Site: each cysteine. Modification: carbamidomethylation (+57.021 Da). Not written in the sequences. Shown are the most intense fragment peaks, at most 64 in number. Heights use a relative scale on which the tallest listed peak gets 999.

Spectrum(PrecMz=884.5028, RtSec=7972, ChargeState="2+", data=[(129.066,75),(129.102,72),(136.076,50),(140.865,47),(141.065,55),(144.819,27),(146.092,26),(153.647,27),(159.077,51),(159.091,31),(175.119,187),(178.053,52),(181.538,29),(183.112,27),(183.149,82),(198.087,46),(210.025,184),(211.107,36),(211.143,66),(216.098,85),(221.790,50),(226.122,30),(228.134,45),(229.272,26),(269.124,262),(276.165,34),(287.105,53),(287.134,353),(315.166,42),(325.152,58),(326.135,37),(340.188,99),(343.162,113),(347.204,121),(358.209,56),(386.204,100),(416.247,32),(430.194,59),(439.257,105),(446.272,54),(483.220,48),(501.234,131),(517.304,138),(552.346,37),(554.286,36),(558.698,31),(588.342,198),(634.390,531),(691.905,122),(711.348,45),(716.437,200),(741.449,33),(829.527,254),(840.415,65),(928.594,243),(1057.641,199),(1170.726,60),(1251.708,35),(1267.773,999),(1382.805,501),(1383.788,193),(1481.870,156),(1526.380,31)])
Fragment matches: y1 at 175.119, y2 at 276.165, y3 at 347.204, y4 at 446.272, y5 at 517.304, y6 at 588.342, y7 at 716.437, y8 at 829.527, y9 at 928.594, y10 at 1057.641, y11 at 1170.726, y12 at 1267.773, y12++ at 634.390, y13 at 1382.805, y13++ at 691.905, y14 at 1481.870, y14++ at 741.449, b2 at 159.077, b3 at 287.134, b4 at 386.204, b5 at 501.234, b8 at 840.415, b12 at 1251.708, b2-H2O at 141.065, b3-H2O at 269.124, b5-H2O at 483.220, a4 at 358.209, internal PL-CO at 183.149, internal SQ-H2O at 198.087, internal PL at 211.143, internal SQ at 216.098, internal QV at 228.134, internal SQV at 315.166, internal PLE at 340.188, internal QVD at 343.162, internal SQVD at 430.194, internal PLEV at 439.257
Proposed sequence: ASQVDPLEVLKAAVATR
Estimated confidence: 0.99
Calculated monoisotopic mass: 1766.9890 Da
Precursor error: +1.1 ppm
Backbone bonds with an ion: 15 of 16
Neutral mass: 1766.991 Da
Stretches of unproven order: A1-S2

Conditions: Species listed for the study: Leishmania tarentolae and Trypanosoma cruzi cruzi. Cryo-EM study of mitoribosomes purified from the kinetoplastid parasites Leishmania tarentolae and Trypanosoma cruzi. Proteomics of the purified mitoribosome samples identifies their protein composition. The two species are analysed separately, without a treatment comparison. Protease for the digest: trypsin. Acquisition details: instrument Q Exactive, fragmentation HCD.